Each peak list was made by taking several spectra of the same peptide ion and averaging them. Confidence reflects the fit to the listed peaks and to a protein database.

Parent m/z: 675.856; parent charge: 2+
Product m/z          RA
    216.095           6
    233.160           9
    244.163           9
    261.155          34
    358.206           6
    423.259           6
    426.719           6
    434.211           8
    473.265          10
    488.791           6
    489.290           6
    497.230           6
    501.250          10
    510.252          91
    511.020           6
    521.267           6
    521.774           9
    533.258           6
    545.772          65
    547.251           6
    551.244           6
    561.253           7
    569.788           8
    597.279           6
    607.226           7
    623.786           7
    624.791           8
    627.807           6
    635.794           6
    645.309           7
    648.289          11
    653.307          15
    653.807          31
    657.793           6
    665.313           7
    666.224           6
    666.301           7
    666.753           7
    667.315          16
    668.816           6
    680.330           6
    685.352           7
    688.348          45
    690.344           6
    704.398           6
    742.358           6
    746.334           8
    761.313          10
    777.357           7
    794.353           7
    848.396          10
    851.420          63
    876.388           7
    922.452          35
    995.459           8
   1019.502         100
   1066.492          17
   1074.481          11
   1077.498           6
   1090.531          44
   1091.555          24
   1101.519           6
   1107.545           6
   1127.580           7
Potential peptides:
1. FIAPAYSQTQPK - firm
Modified residues: none
Molecular formula: C63H95N15O18
Theoretical neutral mass: 1349.6980 Da
Share of listed intensity explained: 58%
Bonds covered: 7 of 11
Residues whose order the peaks leave open: F1-I2, S7-Q8, T9-Q10, P11-K12
What each peak is:
internal SQ 216.10
a2 233.16
y2 244.16
b2 261.16
y4 473.27
y9-H2O^2 501.25
y9^2 510.25
y10^2 545.77
internal PAYSQ 547.25
internal PAYSQT 648.29
y6 688.35
y7 851.42
y8 922.45
y9 1019.50
y10 1090.53
b10 1107.55

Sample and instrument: Sample species: Zea mays. How were the ions fragmented? By CID.